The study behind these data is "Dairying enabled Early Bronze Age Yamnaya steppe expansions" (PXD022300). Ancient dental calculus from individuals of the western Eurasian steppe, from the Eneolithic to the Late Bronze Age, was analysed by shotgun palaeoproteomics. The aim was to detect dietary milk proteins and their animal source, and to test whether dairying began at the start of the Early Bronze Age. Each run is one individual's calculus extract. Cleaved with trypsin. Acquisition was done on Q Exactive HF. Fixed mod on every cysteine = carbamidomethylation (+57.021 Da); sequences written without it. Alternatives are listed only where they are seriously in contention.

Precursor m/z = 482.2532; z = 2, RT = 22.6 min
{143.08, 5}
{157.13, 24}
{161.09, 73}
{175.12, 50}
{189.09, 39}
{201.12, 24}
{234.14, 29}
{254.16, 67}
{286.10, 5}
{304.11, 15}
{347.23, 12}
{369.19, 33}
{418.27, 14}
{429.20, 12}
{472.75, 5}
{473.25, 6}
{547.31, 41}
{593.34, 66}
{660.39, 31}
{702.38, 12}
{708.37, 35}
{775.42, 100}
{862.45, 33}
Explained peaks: 234.14 = y2; 347.23 = y3; 418.27 = y4; 547.31 = y5; 660.39 = y6; 775.42 = y7; 862.45 = y8; 189.09 = b2; 304.11 = b3; 201.12 = y4-NH3^2; 286.10 = b3-H2O; 161.09 = a2; 429.20 = internal-DIEA
Likeliest peptide: TSDIEALSK
P(correct): 99%
Modifications: none | Chemical formula: C40H70N10O17 | Monoisotopic mass: 962.4920 Da | Precursor error: -0.2 ppm | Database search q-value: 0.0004 | Observed mass: 962.492 Da | Residues whose order the peaks leave open: S8-K9